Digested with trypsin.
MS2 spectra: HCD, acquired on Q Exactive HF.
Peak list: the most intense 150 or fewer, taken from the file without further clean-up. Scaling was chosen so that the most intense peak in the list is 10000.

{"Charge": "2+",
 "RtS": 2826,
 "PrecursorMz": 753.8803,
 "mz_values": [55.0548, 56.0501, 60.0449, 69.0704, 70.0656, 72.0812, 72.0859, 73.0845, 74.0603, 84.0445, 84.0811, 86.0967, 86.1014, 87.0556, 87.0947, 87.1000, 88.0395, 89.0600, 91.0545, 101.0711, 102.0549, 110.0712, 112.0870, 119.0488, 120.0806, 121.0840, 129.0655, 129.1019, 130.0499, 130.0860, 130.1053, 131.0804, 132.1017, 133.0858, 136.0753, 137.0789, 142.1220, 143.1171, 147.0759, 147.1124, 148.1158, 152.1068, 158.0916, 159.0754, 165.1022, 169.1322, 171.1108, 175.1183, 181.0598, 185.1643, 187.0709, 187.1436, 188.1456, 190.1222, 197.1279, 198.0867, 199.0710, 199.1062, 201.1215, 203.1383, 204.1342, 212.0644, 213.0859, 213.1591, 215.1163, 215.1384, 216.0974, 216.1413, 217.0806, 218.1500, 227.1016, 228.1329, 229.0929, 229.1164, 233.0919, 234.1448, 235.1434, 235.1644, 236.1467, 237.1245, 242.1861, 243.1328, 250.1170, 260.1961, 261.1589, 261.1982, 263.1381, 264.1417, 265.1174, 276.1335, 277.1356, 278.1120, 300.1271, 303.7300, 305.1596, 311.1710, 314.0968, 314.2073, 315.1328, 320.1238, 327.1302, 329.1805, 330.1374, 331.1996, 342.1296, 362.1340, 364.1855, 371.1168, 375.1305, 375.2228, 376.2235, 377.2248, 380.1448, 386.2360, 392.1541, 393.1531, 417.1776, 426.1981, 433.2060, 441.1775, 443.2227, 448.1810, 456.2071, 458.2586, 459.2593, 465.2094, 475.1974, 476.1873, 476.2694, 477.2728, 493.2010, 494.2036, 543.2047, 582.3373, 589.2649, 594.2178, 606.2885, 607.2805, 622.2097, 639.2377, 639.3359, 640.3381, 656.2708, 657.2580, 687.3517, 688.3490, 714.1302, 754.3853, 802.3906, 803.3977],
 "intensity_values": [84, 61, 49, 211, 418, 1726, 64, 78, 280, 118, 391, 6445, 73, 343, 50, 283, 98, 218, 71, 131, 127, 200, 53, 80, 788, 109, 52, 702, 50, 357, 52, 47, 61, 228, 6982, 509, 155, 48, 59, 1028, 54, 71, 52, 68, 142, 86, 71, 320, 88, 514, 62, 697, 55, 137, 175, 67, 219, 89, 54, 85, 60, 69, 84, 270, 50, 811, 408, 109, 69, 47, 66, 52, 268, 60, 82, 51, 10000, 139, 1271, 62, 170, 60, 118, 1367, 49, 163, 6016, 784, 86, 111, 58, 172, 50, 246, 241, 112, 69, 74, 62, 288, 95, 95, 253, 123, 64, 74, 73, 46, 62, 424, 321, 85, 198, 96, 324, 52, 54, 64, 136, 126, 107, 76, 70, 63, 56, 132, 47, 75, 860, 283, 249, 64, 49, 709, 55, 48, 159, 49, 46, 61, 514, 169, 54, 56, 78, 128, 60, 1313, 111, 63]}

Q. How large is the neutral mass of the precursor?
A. 1505.746 Da, calculated as (m/z − 1.00728) × 2.

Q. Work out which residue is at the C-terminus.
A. Lysine (K).

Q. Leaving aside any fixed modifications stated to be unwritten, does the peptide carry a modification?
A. No, there is none to report.

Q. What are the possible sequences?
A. YVITNNYYTDLK
Probability correct: 99%

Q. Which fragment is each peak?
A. y1 = 147.1124; y2 = 260.1961; y3 = 375.2228; y4 = 476.2694; y5 = 639.3359; y6 = 802.3906; b2 = 263.1381; y1-H2O = 129.1019; y1-NH3 = 130.0860; y2-H2O = 242.1861; y4-H2O = 458.2586; a2 = 235.1434; int VI-CO = 185.1643; int IT-CO = 187.1436; int IT-H2O = 197.1279; int TN-H2O = 198.0867; int TD-H2O = 199.0710; int DL-CO = 201.1215; int VI = 213.1591; int IT = 215.1384; int TN = 216.0974; int TD = 217.0806; int NN = 229.0929; int DL = 229.1164; int YT-CO = 237.1245; int NY-CO = 250.1170; int YT = 265.1174; int NY = 278.1120; int ITN-H2O = 311.1710; int VIT = 314.2073; int YY = 327.1302; int ITN = 329.1805; int TNN = 330.1374; int YTD-H2O = 362.1340; int YTD = 380.1448; int NNY = 392.1541; int NYY = 441.1775; int ITNN = 443.2227; int TNNY = 493.2010; int YYTD = 543.2047; V immonium = 72.0812; T immonium = 74.0603; K-NH3 immonium = 84.0811; L/I immonium = 86.0967; N immonium = 87.0556; D immonium = 88.0395; Y immonium = 136.0753; V immonium 13C = 73.0845; y1-H2O 13C = 130.1053; Y immonium 13C = 137.0789; y1 13C = 148.1158; int IT-CO 13C = 188.1456; int IT 13C = 216.1413; a2 13C = 236.1467; y2 13C = 261.1982; b2 13C = 264.1417; y4 13C = 477.2728; int TNNY 13C = 494.2036; y5 13C = 640.3381; y6 13C = 803.3977

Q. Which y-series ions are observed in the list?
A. y1, y2, y3, y4, y5 and y6.

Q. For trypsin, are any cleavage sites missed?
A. None.